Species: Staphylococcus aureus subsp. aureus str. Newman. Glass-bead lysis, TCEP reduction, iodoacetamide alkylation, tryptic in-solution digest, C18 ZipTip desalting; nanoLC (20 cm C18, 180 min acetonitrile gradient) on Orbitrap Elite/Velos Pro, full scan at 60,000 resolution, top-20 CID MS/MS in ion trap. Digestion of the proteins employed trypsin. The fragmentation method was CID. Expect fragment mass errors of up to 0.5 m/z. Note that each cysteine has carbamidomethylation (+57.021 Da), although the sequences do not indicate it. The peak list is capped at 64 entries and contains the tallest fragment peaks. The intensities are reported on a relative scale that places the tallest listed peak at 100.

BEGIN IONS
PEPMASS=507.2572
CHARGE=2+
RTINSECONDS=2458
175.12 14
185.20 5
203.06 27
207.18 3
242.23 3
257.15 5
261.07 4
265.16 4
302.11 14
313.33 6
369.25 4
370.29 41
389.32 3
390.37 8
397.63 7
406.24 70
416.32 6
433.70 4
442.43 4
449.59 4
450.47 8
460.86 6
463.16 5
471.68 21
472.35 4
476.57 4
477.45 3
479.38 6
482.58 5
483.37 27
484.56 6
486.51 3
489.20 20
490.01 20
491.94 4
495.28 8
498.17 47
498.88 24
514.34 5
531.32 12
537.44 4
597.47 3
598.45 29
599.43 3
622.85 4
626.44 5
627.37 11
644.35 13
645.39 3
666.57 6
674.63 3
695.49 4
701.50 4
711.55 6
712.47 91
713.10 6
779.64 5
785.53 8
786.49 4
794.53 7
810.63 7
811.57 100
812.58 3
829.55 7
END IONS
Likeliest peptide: AMVNDLGQR[+10.0083] (secure)
PTMs: a heavy SILAC label on R9
Intensity explained: 70%
Bond coverage: 8 of 8
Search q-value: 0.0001
Protein match: Translation initiation factor IF-2 (infB, A6QGG8)
Neutral mass: 1012.500 Da
Order taken from the database: none
Peaks accounted for: 175.12 (a2+), 203.06 (b2+), 302.11 (b3+), 313.33 (y2+), 370.29 (y3+), 406.24 (y7++), 416.32 (b4+), 471.68 (y8++), 483.37 (y4+), 484.56 (y4+ 13C), 498.17 (prec-H2O++), 514.34 (b5-NH3+), 531.32 (b5+), 598.45 (y5+), 599.43 (y5+ 13C), 626.44 (b6-H2O+), 627.37 (b6-NH3+), 644.35 (b6+), 645.39 (b6+ 13C), 701.50 (b7+), 712.47 (y6+), 811.57 (y7+), 812.58 (y7+ 13C), 829.55 (b8+)